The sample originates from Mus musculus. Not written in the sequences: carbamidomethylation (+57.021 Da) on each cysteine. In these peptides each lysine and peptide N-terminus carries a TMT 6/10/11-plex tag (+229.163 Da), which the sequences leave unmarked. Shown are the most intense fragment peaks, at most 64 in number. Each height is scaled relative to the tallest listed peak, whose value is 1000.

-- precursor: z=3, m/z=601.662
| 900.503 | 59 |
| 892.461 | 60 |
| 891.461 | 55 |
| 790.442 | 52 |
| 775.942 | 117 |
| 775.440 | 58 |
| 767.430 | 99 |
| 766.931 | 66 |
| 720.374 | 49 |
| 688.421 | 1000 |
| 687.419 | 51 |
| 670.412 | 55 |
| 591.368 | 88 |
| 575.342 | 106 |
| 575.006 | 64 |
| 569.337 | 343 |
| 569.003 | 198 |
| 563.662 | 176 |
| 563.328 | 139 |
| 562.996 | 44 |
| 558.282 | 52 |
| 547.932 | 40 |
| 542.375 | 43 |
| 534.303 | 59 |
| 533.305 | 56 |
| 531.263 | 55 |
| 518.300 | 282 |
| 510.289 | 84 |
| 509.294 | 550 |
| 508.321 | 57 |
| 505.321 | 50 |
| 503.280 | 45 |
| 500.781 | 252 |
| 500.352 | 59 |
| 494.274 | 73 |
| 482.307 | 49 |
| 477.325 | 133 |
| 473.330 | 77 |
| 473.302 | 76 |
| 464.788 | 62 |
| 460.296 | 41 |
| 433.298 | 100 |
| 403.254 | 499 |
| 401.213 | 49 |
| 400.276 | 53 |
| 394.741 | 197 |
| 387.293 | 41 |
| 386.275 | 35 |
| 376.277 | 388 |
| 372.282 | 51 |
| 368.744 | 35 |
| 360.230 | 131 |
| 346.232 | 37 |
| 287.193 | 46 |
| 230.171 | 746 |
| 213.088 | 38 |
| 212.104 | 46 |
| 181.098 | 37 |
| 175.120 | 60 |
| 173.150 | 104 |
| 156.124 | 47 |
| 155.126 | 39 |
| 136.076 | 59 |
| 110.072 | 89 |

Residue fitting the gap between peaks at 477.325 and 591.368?
Measured gap 114.043 versus residue mass 114.043: a match to asparagine (N).

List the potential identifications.
RRPPS(ph)PDPNTK
Confidence in the match: almost certain
Lower-ranked matches: n/a

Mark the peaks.
internal-PN: 212.10
internal-PD: 213.09
tag ion: 230.17
b4-NH3++: 360.23
b4++: 368.74
y1: 376.28
b1: 386.28
b5-H3PO4++: 403.25
y2-NH3: 460.30
y2: 477.33
b7-H3PO4++: 509.29
b2: 542.38
b7++: 558.28
p-H3PO4+++: 569.00
p-H3PO4+++ M+1: 569.34
y3: 591.37
y4-H2O: 670.41
y4: 688.42
y6: 900.50

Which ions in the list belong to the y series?
y1, y2, y3, y4 and y6.